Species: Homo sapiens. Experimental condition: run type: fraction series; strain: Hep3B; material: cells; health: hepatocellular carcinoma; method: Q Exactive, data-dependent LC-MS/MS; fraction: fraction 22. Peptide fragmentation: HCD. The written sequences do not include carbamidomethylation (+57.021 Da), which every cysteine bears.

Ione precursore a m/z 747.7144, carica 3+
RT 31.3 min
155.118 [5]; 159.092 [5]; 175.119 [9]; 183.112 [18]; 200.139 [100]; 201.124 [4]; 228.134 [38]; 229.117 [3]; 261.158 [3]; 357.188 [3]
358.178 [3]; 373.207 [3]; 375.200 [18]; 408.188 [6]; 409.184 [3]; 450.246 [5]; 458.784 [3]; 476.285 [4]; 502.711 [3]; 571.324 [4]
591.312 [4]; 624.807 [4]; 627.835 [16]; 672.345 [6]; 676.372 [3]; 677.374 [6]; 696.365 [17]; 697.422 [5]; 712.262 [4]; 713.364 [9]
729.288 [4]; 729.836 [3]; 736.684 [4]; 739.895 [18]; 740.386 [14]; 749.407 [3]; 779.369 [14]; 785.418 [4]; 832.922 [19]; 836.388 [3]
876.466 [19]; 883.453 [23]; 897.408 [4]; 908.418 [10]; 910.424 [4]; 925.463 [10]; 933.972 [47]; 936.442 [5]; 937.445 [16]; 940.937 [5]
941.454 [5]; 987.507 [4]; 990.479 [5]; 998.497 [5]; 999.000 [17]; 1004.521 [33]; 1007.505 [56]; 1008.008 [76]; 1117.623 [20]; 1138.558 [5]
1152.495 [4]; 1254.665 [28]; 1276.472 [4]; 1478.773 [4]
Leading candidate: NLFTTWSHHLQQANIQFR 99%
Theoretical neutral mass: 2240.1239 Da; Organism: Homo sapiens
Peak assignments: 175.119 [y1], 450.246 [y3], 677.374 [y5], 876.466 [y7], 1004.521 [y8], 1117.623 [y9], 1254.665 [y10], 627.835 [y10^2+], 696.365 [y11^2+], 1478.773 [y12], 739.895 [y12^2+], 832.922 [y13^2+], 883.453 [y14^2+], 933.972 [y15^2+], 1007.505 [y16^2+], 228.134 [b2], 375.200 [b3], 987.507 [y8-NH3], 925.463 [y15-NH3^2+], 998.497 [y16-H2O^2+], 999.000 [y16-NH3^2+], 357.188 [b3-H2O], 358.178 [b3-NH3], 200.139 [a2], 261.158 [LF internal], 159.092 [imm. W], 1008.008 [y16^2+ M+1]